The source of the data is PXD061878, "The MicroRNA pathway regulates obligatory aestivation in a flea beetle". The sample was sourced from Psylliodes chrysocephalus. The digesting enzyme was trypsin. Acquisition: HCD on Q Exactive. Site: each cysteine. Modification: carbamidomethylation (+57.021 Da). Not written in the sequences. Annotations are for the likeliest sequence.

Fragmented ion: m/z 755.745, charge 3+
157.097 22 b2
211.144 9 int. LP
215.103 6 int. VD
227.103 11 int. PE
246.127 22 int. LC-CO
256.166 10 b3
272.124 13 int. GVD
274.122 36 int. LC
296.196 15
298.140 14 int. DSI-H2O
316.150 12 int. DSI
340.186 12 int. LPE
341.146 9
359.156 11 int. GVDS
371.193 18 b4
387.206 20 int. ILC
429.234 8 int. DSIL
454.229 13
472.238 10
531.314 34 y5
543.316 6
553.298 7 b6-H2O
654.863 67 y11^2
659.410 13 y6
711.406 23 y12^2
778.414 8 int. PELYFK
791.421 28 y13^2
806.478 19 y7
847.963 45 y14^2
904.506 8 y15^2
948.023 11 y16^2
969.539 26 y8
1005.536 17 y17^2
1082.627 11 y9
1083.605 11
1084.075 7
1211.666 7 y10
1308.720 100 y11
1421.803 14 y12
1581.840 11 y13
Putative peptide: VGVDSILCLPELYFKPSTVK
Assignment confidence: very high, 99%
Intensity explained: 90%
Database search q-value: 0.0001
Species: Psylliodes chrysocephalus
Residues whose order the peaks leave open: V1-G2, P16-K20